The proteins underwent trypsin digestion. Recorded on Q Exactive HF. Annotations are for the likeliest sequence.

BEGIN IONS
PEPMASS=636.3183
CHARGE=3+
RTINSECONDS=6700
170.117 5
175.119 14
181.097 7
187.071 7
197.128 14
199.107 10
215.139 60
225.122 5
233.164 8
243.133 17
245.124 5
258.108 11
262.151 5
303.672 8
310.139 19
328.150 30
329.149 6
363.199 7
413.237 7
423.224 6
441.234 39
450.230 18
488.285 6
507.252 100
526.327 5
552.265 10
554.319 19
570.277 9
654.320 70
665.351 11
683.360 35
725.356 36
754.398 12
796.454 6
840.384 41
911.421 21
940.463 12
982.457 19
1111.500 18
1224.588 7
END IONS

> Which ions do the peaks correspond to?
[(175.119, "y_1 +R"), (262.151, "y_2 +S"), (363.199, "y_3 +T"), (450.230, "y_4 +S"), (507.252, "y_5 +G"), (654.320, "y_6 +F"), (725.356, "y_7 +A"), (840.384, "y_8 +D"), (911.421, "y_9 +A"), (982.457, "y_10 +A"), (1111.500, "y_11 +E"), (1224.588, "y_12 +I"), (243.133, "b_2 +EI"), (441.234, "b_4 +PT"), (570.277, "b_5 +E"), (683.360, "b_6 +L"), (245.124, "y_2-NH3"), (225.122, "b_2-H2O"), (423.224, "b_4-H2O"), (552.265, "b_5-H2O"), (665.351, "b_6-H2O"), (215.139, "a_2"), (413.237, "a_4"), (181.097, "int(PT-H2O)"), (187.071, "int(AD)"), (199.107, "int(PT)"), (258.108, "int(AAD)"), (310.139, "int(PTE-H2O)"), (328.150, "int(PTE)"), (554.319, "int(PTELI)")]

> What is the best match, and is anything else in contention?
EIPTELIEAADAFGSTSR
Match probability: 99%

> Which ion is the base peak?
The signal at m/z 507.252 is annotated y_5: the last 5 residues (GSTSR), charge 1+.

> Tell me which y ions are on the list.
y1, y2, y3, y4, y5, y6, y7, y8, y9, y10, y11 and y12.

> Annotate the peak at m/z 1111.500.
Ion y_11 is the peak at m/z 1111.500: the last 11 residues (EAADAFGSTSR), charge 1+.